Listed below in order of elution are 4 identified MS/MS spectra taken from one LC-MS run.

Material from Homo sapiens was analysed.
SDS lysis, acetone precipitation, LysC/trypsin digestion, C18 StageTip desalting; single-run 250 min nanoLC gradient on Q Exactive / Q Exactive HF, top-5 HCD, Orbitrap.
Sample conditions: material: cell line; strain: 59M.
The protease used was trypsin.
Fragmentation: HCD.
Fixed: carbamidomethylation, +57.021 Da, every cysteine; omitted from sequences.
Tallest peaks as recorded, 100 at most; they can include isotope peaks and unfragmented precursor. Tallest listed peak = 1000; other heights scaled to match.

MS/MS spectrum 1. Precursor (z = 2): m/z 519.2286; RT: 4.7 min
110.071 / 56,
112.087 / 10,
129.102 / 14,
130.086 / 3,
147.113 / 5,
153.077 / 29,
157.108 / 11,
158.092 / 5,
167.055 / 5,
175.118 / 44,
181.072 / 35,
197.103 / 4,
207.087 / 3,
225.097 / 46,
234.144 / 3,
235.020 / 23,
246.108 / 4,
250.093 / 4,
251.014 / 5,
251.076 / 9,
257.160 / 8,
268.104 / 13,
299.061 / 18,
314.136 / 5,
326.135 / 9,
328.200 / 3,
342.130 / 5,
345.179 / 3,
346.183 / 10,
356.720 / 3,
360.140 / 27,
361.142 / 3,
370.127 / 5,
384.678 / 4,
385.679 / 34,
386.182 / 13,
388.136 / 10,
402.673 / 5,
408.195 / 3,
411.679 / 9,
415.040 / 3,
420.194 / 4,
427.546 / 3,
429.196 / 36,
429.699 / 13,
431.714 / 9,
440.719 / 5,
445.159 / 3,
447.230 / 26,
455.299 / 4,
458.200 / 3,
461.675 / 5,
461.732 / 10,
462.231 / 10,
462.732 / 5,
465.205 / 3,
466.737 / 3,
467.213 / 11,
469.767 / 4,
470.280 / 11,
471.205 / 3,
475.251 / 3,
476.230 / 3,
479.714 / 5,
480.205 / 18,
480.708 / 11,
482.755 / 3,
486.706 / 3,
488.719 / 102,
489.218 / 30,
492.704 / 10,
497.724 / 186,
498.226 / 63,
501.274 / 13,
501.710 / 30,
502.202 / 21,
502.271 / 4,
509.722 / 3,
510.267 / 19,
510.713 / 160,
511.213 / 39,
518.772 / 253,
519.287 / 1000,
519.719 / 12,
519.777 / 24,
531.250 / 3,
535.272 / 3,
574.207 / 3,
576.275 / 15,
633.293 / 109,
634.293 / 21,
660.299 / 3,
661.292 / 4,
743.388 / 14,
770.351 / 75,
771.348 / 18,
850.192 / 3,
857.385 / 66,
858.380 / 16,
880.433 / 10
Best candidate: (+43.01)-HSHGETGNR
Probability correct: 0.99
Lower-ranked matches: none in contention
PTMs: carbamylation on the N-terminus
Molecular formula: C39H60N18O16
Monoisotopic mass: 1036.4435 Da
Source protein: ATP-dependent RNA helicase DDX42 (DDX42, Q86XP3)
Order not shown by the fragments: G7-N8
Peak annotations: y1 +R 175.118; y3 +GN 346.183; y4 +T 447.230; y5 +E 576.275; y6 +G 633.293; y7 +H 770.351; y7²⁺ 385.679; y8 +S 857.385; y8²⁺ 429.196; b1 +(+43.01)-H 181.072; b2 +S 268.104; y1-H2O 157.108; y1-NH3 158.092; y8-H2O²⁺ 420.194; b2-H2O 250.093; a1 153.077; precursor-NH3²⁺ 510.713; internal-SH-CO 197.103; internal-SH-H2O 207.087; internal-SH 225.097; immonium H 110.071; immonium R-NH3 112.087; y7²⁺ 13C 386.182; y8²⁺ 13C 429.699; precursor-NH3²⁺ 13C 511.213; y6 13C 634.293; y7 13C 771.348

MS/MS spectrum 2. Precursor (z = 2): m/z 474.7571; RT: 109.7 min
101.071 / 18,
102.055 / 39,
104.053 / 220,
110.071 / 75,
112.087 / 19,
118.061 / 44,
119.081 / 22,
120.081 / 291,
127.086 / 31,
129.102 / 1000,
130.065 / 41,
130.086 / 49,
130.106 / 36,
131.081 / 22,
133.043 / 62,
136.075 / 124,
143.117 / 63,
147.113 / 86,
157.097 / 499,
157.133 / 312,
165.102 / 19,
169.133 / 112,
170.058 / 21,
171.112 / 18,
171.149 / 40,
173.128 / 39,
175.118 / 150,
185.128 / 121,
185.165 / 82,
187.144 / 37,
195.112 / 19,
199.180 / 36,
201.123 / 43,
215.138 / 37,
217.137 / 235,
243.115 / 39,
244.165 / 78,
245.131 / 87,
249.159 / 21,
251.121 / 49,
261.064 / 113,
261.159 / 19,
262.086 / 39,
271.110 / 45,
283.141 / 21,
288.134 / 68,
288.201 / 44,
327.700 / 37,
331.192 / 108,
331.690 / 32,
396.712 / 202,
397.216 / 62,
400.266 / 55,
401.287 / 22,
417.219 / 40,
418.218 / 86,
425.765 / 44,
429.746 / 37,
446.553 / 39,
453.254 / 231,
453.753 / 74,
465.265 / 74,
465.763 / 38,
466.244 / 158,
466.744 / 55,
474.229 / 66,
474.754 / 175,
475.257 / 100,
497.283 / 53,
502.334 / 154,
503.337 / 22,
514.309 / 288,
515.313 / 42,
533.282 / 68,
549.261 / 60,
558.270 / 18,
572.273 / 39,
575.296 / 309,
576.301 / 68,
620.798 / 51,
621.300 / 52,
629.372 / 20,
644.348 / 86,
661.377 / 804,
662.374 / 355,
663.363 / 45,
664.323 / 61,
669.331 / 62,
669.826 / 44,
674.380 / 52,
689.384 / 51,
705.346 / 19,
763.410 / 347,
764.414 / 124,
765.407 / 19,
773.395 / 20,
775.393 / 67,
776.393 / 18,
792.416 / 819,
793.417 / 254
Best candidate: (+43.01)-IMFNRPK
Probability correct: 0.99
Lower-ranked matches: none in contention
PTMs: carbamylation on the N-terminus
Molecular formula: C42H69N13O10S
Monoisotopic mass: 947.5011 Da
Source protein: Enoyl-CoA delta isomerase 2 (ECI2, O75521)
Order not shown by the fragments: none
Peak annotations: y1 +K 147.113; y2 +P 244.165; y3 +R 400.266; y4 +N 514.309; y5 +F 661.377; y5²⁺ 331.192; y6 +M 792.416; y6²⁺ 396.712; b1 +(+43.01)-I 157.097; b2 +M 288.134; b5 +FNR 705.346; y1-NH3 130.086; y4-NH3 497.283; y5-NH3 644.348; y6-NH3 775.393; a1 129.102; precursor-NH3²⁺ 466.244; precursor²⁺ 474.754; internal-FNR 418.218; internal-MFNR 549.261; immonium M 104.053; immonium R-NH3 112.087; immonium F 120.081; a1 13C 130.106; y6²⁺ 13C 397.216; precursor-NH3²⁺ 13C 466.744; precursor²⁺ 13C 475.257; y4 13C 515.313; y5 13C 662.374; y6-NH3 13C 776.393; y6 13C 793.417

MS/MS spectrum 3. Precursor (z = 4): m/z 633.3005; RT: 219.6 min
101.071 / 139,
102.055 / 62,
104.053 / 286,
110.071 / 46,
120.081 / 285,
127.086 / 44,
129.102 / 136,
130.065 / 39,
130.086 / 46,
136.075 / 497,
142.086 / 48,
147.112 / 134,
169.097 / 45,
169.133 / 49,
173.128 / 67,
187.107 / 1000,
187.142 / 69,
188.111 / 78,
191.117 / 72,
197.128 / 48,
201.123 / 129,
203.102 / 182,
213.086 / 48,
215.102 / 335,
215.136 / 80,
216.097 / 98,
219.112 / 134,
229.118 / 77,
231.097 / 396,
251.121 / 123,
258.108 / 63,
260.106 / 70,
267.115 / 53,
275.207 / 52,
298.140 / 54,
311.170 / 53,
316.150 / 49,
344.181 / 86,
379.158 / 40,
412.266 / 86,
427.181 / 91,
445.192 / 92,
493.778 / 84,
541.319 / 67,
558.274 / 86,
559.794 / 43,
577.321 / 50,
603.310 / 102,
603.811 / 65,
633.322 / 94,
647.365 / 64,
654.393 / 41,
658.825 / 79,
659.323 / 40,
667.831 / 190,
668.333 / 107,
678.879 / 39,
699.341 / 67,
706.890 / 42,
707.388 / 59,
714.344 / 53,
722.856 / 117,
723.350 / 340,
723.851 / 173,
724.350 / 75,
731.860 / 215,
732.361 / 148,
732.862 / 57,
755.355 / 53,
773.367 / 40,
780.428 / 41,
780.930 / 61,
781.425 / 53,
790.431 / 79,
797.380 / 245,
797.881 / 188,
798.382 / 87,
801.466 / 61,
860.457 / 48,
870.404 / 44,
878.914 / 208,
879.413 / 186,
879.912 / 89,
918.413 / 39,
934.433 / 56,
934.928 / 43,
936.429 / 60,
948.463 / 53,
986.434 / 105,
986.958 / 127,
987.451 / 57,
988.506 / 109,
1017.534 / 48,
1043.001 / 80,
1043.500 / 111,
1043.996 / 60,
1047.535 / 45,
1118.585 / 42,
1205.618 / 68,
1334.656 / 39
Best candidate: DVTELSQYMQESTSEFLEHKK isolated at M+1
Probability correct: 0.90
Lower-ranked matches: none in contention
PTMs: none
Molecular formula: C109H169N27O40S
Monoisotopic mass: 2528.1741 Da
Source protein: Dystonin (DST, Q03001)
Order not shown by the fragments: D1-V2, S6-Q7, S14-E15, L17-E18
Peak annotations: y1 +K 147.112; y2 +K 275.207; y3 +H 412.266; y5 +LE 654.393; y6 +F 801.466; y8 +SE 1017.534; y9 +T 1118.585; y9²⁺ 559.794; y10 +S 1205.618; y10²⁺ 603.310; y11 +E 1334.656; y11²⁺ 667.831; y12²⁺ +Q 731.860; y13²⁺ +M 797.380; y14²⁺ +Y 878.914; y17²⁺ +LSQ 1043.001; b2 +DV 215.102; b3 +T 316.150; b4 +E 445.192; b5 +L 558.274; b7 +SQ 773.367; b8 +Y 936.429; y1-H2O 129.102; y1-NH3 130.086; y11-H2O²⁺ 658.825; y12-H2O²⁺ 722.856; y12-NH3²⁺ 723.350; y14-NH3²⁺ 870.404; y15-NH3²⁺ 934.433; b3-H2O 298.140; b4-H2O 427.181; b7-H2O 755.355; b8-H2O 918.413; a2 187.107; internal-VT-CO 173.128; internal-VT 201.123; internal-TE-CO 203.102; internal-TE-H2O 213.086; internal-SQ 216.097; internal-TE 231.097; internal-QE 258.108; internal-MQ 260.106; internal-TEL 344.181; internal-SQY 379.158; immonium Q 101.071; immonium E 102.055; immonium M 104.053; immonium H 110.071; immonium F 120.081; immonium Y 136.075; a2 13C 188.111; y10²⁺ 13C 603.811; y11-H2O²⁺ 13C 659.323; y11²⁺ 13C 668.333; y12-NH3²⁺ 13C 723.851; y12-NH3²⁺ 13C2 724.350; y12²⁺ 13C 732.361; y12²⁺ 13C2 732.862; y13²⁺ 13C 797.881; y13²⁺ 13C2 798.382; y14²⁺ 13C 879.413; y14²⁺ 13C2 879.912; y15-NH3²⁺ 13C 934.928; y17²⁺ 13C 1043.500; y17²⁺ 13C2 1043.996

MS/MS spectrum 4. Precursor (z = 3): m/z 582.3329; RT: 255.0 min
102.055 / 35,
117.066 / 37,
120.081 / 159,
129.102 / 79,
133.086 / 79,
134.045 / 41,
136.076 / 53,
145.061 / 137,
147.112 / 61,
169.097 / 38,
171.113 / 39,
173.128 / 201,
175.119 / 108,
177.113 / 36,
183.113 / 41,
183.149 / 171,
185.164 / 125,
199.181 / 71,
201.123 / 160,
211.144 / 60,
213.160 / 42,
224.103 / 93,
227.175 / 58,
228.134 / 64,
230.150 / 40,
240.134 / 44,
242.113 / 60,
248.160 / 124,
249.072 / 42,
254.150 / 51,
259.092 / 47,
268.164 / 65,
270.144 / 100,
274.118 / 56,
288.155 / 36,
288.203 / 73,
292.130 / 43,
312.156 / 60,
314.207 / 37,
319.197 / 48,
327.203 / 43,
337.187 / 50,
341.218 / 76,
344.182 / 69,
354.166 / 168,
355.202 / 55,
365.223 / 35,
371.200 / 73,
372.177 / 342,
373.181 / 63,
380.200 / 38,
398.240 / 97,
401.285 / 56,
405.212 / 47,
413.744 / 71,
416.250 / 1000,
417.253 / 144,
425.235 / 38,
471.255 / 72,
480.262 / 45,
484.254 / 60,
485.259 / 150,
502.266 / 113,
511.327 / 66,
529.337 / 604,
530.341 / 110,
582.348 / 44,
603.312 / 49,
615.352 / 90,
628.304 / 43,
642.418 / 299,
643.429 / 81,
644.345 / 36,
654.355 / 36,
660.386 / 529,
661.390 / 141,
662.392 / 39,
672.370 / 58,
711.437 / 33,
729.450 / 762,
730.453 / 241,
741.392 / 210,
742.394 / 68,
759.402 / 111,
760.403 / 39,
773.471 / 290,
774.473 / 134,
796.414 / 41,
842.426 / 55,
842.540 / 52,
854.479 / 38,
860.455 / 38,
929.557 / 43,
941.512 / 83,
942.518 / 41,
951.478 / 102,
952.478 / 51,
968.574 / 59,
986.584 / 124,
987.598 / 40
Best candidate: (+43.01)-TPIGSFLGSLSLLPATK
Probability correct: 0.99
Lower-ranked matches: none in contention
PTMs: carbamylation on the N-terminus
Molecular formula: C80H133N19O24
Monoisotopic mass: 1743.9771 Da
Source protein: Acetyl-CoA acetyltransferase, mitochondrial (ACAT1, P24752)
Order not shown by the fragments: I3-L7
Peak annotations: y1 +K 147.112; y2 +T 248.160; y3 +A 319.197; y4 +P 416.250; y5 +L 529.337; y6 +L 642.418; y7 +S 729.450; y8 +L 842.540; y9 +S 929.557; y10 +G 986.584; b1 +(+43.01)-T 145.061; b2 +P 242.113; b7 759.402; y1-H2O 129.102; y2-H2O 230.150; y4-H2O 398.240; y5-H2O 511.327; y7-H2O 711.437; y10-H2O 968.574; b2-H2O 224.103; b3-H2O 337.187; b6-H2O 628.304; b7-H2O 741.392; a1 117.066; a3 327.203; internal-PA 169.097; internal-IG 171.113; internal-SL-CO 173.128; internal-SL-H2O 183.113; internal-PI-CO 183.149; internal-LL-CO 199.181; internal-SL 201.123; internal-PI 211.144; internal-LL 227.175; internal-PIG 268.164; internal-PAT 270.144; internal-GSF-H2O 274.118; internal-SLS 288.155; internal-GSF 292.130; internal-LSL 314.207; internal-IGSF 405.212; internal-PIGSF 502.266; internal-PIGSFL 615.352; immonium F 120.081; y4 13C 417.253; y5 13C 530.341; y7 13C 730.453; b7-H2O 13C 742.394; b7 13C 760.403